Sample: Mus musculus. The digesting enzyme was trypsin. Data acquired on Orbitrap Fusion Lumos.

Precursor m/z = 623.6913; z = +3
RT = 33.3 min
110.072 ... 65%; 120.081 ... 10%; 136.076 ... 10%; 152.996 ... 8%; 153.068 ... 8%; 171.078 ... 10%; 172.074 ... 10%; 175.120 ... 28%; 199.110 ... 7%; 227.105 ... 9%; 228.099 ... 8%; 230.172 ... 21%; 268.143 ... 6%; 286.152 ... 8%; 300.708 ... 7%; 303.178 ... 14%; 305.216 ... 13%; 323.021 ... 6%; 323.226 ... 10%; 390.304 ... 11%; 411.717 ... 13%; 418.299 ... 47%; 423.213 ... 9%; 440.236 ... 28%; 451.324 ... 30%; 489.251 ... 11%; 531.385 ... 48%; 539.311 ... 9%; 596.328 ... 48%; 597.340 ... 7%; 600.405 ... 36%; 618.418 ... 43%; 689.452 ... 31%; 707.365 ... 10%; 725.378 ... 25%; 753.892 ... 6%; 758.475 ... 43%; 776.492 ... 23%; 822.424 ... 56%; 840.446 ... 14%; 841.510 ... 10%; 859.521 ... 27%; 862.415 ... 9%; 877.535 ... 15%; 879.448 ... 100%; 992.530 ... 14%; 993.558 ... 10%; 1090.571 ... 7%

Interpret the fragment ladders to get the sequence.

The 3+ precursor at m/z 623.6913 corresponds to a neutral mass of 1868.052 Da.

y series, read from the C-terminus, beginning at water plus a proton (19.018):
y1 175.120: +156.102 = R
y2 303.178: +128.058 = Q
y3 440.236: +137.058 = H
y4 539.311: +99.075 = V
y5 596.328: +57.017 = G
y6 725.378: +129.050 = E
y7 822.424: +97.046 = P
y8 879.448: +57.024 = G
y9 992.530: +113.082 = L/I
From: last y ion; to: whole peptide (MH+); difference: 876.53 = a gap of unknown composition

Here is the b series, read from the N-terminus and starting from a proton (1.007):
b1 418.299: +417.292 = L/I with the terminal +304.21
b2 531.385: +113.086 = L/I
b3 618.418: +87.033 = S
b4 689.452: +71.034 = A
b5 776.492: +87.040 = S
b6 877.535: +101.043 = T

The matching sequence is (tmtpro)-ILSASTIGPEGVHQR, which has a calculated mass of 1868.044 Da. The ladders do not distinguish L from I.

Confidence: 99%
Labelled peaks: imm. H (110.072); y1 (175.120); int. PE-CO (199.110); int. PE (227.105); y2-NH3 (286.152); y2 (303.178); tag ion (305.216); a1 (390.304); y7++ (411.717); b1 (418.299); y3-NH3 (423.213); y3 (440.236); b2 (531.385); y4 (539.311); y5 (596.328); b3-H2O (600.405); b3 (618.418); b4 (689.452); y6-H2O (707.365); y6 (725.378); b5-H2O (758.475); b5 (776.492); y7 (822.424); b6-H2O (859.521); y8-NH3 (862.415); b6 (877.535); y8 (879.448); y9 (992.530)